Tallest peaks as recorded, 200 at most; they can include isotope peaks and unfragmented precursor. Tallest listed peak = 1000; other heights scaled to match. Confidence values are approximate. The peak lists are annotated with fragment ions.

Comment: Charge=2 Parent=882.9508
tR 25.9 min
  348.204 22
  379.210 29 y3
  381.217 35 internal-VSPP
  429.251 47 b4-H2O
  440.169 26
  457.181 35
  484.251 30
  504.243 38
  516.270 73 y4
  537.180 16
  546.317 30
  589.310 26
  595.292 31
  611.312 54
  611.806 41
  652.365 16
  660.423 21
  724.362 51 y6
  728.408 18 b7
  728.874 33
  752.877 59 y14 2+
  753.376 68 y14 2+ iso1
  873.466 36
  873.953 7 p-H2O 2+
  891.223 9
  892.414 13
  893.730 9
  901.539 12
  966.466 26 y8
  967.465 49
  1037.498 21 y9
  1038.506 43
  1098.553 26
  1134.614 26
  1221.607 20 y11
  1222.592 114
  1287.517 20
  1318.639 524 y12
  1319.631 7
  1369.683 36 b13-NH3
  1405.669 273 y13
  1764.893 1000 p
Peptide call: LFVSPPSANQHAHFGR
Confidence: 99%
Alternatives: n/a
Molecular formula: C80H117N25O21
Monoisotopic mass: 1763.8856 Da
Precursor mass error: +0.8 ppm
Intensity explained: 75%
Bond coverage: 9 of 15
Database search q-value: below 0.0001
Protein: UPF0423 protein BruAb2_0820 (BruAb2_0820, Q577H1)
Species: Brucella abortus

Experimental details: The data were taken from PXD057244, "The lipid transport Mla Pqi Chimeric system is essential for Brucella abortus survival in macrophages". The sample analysed here came from Brucella abortus. Peptides were produced with trypsin as the protease. Note that the instrument was timsTOF Pro.